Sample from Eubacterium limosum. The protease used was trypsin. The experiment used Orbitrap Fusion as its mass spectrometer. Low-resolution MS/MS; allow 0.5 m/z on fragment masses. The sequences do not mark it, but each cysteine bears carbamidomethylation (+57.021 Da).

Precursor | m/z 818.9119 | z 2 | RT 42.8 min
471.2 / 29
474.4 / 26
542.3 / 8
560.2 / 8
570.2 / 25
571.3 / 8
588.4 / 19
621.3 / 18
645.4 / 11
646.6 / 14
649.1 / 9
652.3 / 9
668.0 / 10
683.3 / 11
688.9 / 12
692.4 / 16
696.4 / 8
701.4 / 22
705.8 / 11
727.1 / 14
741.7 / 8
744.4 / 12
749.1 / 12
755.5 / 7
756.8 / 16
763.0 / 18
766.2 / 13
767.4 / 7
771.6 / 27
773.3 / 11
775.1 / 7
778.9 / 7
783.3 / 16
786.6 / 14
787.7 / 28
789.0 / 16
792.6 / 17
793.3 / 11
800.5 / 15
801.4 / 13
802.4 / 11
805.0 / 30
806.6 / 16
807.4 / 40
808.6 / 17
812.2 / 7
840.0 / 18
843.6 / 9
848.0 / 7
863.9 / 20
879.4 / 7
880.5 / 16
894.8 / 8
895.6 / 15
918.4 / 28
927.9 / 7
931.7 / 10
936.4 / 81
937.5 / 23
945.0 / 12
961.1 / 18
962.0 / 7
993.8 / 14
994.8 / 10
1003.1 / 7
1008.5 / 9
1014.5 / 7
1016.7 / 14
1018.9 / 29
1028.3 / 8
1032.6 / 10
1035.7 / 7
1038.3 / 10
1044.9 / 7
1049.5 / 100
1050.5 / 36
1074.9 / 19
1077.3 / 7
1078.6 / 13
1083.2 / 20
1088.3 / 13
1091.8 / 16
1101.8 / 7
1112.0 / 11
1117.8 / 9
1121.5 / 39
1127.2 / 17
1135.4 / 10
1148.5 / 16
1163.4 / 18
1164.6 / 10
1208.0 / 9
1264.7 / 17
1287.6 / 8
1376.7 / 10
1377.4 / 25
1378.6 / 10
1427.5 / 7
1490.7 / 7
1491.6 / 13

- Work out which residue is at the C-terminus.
  It is lysine (K).

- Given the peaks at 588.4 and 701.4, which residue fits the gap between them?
  The separation is 113.0, consistent with leucine or isoleucine (L/I) at residue mass 113.1.

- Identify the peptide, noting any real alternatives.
  EMLDVLEDAFDVLK
Probability correct: 99%

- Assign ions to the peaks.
  y4 at 474.4 | y5 +F at 621.3 | y6 +A at 692.4 | y7 +D at 807.4 | y8 +E at 936.4 | y9 +L at 1049.5 | y10 +V at 1148.5 | y12 +LD at 1376.7 | y12++ at 688.9 | b5 at 588.4 | b6 +L at 701.4 | b10 at 1163.4 | b4-H2O at 471.2 | b5-H2O at 570.2 | b6-H2O at 683.3 | b7-H2O at 812.2 | a5 at 560.2 | b5-H2O iso1 at 571.3 | y7 iso1 at 808.6 | y8 iso1 at 937.5 | y9 iso1 at 1050.5

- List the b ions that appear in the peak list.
  b5, b6 and b10.